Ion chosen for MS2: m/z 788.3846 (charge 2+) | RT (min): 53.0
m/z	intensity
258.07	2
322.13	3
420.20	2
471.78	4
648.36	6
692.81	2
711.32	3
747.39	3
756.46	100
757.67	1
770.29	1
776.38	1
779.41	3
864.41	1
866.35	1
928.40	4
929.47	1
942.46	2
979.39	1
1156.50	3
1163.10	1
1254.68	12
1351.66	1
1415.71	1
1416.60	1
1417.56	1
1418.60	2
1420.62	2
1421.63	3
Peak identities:
322.13: y2
928.40: y7
1156.50: y9
420.20: b1
648.36: b3
747.39: b4
1254.68: b8
711.32: y5-NH3
779.41: prec-H2O²⁺
929.47: y7+i
What it could be:
1) [+304.2071]-DLDVTYQDM[+15.9949]R	0.90
Mods: a TMTpro tag on the N-terminus and oxidation on M9
Elemental formula: C60[13C]7H107N15[15N]2O24S
Error: -1.6 ppm
Cleavages seen: 4 of 9
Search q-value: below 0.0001
Protein: ESAT-6-like protein (KY5_4649, A0A291QDU2)
Location: 4-13
Species: Streptomyces formicae

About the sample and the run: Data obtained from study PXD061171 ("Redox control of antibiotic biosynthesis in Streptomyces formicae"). In terms of species, the sample is from Streptomyces formicae. The sample: material: whole-cell biomass; medium: SFM agar; time: 5 days growth. Proteins were subjected to digestion with trypsin. Note that the data were acquired on Orbitrap Eclipse with CID fragmentation. MS2 resolution: low (0.5 m/z tolerance).